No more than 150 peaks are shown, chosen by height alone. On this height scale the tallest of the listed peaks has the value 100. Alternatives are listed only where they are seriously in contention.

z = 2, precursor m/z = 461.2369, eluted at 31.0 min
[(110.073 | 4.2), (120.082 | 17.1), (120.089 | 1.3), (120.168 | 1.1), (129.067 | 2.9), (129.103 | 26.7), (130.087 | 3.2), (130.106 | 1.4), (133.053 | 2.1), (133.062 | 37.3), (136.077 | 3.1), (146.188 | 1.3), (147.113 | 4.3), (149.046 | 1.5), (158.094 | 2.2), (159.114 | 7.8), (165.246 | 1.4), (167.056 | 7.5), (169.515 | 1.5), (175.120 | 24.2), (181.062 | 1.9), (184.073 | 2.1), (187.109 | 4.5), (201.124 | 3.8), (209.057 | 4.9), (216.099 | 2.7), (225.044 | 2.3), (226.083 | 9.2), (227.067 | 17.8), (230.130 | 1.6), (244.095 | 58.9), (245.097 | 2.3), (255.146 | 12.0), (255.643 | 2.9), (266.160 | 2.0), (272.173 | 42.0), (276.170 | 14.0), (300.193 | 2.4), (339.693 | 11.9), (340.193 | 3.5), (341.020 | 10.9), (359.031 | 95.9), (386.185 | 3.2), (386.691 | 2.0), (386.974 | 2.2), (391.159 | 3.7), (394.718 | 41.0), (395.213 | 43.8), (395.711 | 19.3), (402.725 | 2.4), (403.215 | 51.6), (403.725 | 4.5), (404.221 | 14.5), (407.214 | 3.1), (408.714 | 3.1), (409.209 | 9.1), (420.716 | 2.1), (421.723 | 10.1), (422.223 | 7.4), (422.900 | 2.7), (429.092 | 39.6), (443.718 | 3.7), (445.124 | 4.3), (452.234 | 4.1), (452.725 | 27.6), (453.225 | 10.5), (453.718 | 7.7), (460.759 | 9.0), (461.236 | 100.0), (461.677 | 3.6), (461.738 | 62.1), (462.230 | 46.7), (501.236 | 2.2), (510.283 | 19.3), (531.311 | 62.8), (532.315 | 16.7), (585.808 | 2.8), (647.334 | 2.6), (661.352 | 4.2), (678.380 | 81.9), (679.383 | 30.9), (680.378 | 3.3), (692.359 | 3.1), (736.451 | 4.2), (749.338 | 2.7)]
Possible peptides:
1. DQFKMPR: 0.99
Theoretical neutral mass: 920.4538 Da
Intensity explained: 61%
Bond coverage: 6 of 6
Taxon: Homo sapiens
Labelled peaks: 120.082 -> immonium F; 158.094 -> y1-NH3; 175.120 -> y1; 216.099 -> a2; 226.083 -> b2-H2O; 227.067 -> b2-NH3; 244.095 -> b2; 245.097 -> b2 M+1; 255.146 -> y2-NH3; 266.160 -> y4++; 272.173 -> y2; 276.170 -> int FK; 339.693 -> y5++; 340.193 -> y5++ M+1; 386.185 -> y3-NH3; 395.213 -> y6-NH3++; 395.711 -> y6-NH3++ M+1; 403.215 -> y3; 403.725 -> y6++; 404.221 -> y3 M+1; 407.214 -> int FKM; 452.234 -> prec-H2O++; 452.725 -> prec-NH3++; 453.225 -> prec-NH3++ M+1; 461.236 -> prec++; 461.738 -> prec++ M+1; 531.311 -> y4; 532.315 -> y4 M+1; 661.352 -> y5-NH3; 678.380 -> y5; 679.383 -> y5 M+1

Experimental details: Organism(s): Homo sapiens. Digestion: trypsin. Peptides were fragmented with HCD.